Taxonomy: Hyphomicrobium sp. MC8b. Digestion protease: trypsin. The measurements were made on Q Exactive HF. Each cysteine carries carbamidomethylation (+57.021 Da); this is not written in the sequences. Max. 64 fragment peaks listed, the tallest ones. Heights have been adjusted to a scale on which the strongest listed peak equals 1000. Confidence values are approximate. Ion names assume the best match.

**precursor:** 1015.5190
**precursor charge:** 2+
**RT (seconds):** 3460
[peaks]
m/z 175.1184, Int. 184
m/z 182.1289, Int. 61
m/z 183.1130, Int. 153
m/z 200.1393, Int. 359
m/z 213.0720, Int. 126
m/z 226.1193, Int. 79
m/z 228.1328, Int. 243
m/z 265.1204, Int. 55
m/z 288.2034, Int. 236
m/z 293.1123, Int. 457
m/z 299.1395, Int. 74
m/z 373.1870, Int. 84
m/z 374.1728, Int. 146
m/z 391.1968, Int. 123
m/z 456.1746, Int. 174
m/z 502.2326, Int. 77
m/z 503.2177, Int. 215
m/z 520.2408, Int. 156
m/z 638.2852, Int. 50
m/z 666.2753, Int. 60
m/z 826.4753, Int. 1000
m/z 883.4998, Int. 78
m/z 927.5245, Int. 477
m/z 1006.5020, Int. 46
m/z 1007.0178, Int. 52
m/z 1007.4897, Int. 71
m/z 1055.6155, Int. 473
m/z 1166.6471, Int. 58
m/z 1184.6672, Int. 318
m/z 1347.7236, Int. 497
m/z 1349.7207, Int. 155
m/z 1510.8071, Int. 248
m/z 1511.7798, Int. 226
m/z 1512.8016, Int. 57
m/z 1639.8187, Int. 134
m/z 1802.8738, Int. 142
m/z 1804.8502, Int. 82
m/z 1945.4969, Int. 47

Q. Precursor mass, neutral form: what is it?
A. First m/z − 1.00728, then × 2: 2029.023 Da.

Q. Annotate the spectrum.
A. y1 +R at 175.1184 | y2 +L at 288.2034 | y8 at 826.4753 | y9 +T at 927.5245 | y10 +K at 1055.6155 | y11 +E at 1184.6672 | y12 +Y at 1347.7236 | y13 +Y at 1510.8071 | y14 +E at 1639.8187 | y15 +Y at 1802.8738 | b2 +QV at 228.1328 | b3 +Y at 391.1968 | b4 +E at 520.2408 | y11-H2O at 1166.6471 | b3-H2O at 373.1870 | b3-NH3 at 374.1728 | b4-H2O at 502.2326 | b4-NH3 at 503.2177 | b5-NH3 at 666.2753 | a2 at 200.1393 | precursor-H2O++ at 1006.5020 | precursor-NH3++ at 1007.0178 | PGA internal at 226.1193 | YE internal at 293.1123 | YEY internal at 456.1746

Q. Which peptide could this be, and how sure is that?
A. QVYEYYEKTPGALAELR (confidence 0.99)